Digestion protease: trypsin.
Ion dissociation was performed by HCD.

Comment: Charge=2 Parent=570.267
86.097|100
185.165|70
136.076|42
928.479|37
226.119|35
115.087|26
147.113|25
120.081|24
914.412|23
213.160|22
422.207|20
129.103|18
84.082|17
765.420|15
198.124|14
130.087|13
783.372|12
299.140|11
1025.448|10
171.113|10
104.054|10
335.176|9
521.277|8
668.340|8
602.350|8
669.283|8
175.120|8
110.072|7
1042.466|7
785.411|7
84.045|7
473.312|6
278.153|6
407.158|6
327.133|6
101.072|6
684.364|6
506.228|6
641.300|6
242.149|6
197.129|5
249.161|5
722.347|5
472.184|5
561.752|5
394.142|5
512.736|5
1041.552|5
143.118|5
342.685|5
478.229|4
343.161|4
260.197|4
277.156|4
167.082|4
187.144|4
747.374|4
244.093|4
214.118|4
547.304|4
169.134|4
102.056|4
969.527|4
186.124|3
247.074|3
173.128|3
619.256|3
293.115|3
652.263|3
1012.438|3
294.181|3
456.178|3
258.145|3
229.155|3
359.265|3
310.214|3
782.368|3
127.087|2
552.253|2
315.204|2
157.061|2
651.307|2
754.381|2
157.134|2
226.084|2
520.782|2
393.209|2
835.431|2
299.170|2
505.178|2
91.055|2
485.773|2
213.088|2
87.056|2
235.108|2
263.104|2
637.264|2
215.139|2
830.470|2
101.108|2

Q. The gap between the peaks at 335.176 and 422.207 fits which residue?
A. A gap of 87.031 fits serine (S), residue mass 87.032.

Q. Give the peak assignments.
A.
y1 147.113
y2 278.153
y3 335.176
y4 422.207
y5 521.277
y6 668.340
y7 783.372
y8 914.412
y9 1042.466
b2 226.119
b4 472.184
b5 619.256
y1-H2O 129.103
y1-NH3 130.087
y9-NH3 1025.448
y9-H2O 2+ 512.736
a2 198.124
p-NH3 2+ 561.752
internal MDF 394.142
imm Q-NH3 84.045
imm K-NH3 84.082
imm Q 101.072
imm K 101.108
imm M 104.054
imm F 120.081

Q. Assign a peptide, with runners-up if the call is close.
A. PQMDFVSGMK (confidence 99%)